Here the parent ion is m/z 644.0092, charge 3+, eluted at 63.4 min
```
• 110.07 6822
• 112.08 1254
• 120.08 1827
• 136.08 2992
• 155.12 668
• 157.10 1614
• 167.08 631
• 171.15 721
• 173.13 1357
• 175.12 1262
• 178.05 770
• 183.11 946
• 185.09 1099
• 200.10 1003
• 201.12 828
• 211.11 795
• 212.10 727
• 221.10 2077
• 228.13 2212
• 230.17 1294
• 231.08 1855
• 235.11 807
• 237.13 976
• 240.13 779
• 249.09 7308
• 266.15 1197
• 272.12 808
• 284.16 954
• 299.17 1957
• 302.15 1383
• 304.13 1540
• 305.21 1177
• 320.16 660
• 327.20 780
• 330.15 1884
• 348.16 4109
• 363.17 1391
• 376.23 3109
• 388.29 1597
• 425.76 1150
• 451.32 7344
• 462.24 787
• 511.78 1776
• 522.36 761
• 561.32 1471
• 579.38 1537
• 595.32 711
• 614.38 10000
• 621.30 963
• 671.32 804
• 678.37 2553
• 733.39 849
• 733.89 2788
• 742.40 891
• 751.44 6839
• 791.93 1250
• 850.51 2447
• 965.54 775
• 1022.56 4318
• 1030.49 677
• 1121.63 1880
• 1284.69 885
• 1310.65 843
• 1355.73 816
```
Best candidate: M[Oxidation]TVVQAYVGDVHYK[TMTpro]
Match confidence: 99%
Close rivals: none found
Modifications: oxidation on M1 and a TMTpro tag on K14 | Elemental formula: C81[13C]7H137N19[15N]2O25S | Mass error: +3.5 ppm | Backbone bonds with an ion: 12 of 13 | Protein match: Plasma membrane calcium-transporting ATPase 2 (Atp2b2, Q9R0K7) | Residues: 464-477 | Measured neutral mass: 1929.006 Da | Residues the ladder does not order: M1-T2
Peaks accounted for:
ion	m/z
y2	614.38
y1	451.32
b2	249.09
y3	751.44
immonium H	110.07
y6	1022.56
b3	348.16
y3^2	376.23
immonium Y	136.08
y10-NH3^2	733.89
y9^2	678.37
y4	850.51
VQ internal	228.13
a2	221.10
VQA internal	299.17
b3-H2O	330.15
y7	1121.63
b2-H2O	231.08
y6^2	511.78
VG internal	157.10
y7^2	561.32
QAY internal	363.17
TV-CO internal	173.13
y11^2	791.93
whole tag	305.21
y4^2	425.76
b2-CH4SO	185.09
QA internal	200.10
VH internal	237.13
b3-CH4SO	284.16
TV-H2O internal	183.11
y10^2	742.40
y8	1284.69
y10-H2O^2	733.39
TV internal	201.12
y9	1355.73
VGD internal	272.12
AY internal	235.11
VQAY internal	462.24
VVQ internal	327.20
y5	965.54
a3	320.16

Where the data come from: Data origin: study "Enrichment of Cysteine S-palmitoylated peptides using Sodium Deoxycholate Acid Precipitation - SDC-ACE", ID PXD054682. The study's record names Acyrthosiphon pisum and Mus musculus. The study introduces SDC-ACE, an enrichment method for S-palmitoylated peptides based on their co-precipitation with sodium deoxycholate under acidic conditions. It is applied to mouse brain, to six mouse tissues compared by TMTpro labelling, and to brains of diabetic db/db mice versus wild type. The sample: material: tissue membrane protein fraction (pooled TMT mix of six tissues); tmt channels: kidney, heart, brain, liver, brown adipose tissue, white adipose tissue (2 replicates each), tissue mixture; extract: SDC-ACE enriched de-palmitoylated peptides; method: TMTpro labelling, high pH RP fractionation, Orbitrap Exploris 480, HCD; fraction: high pH fraction 04. Enzyme: trypsin. Which fragmentation method? HCD.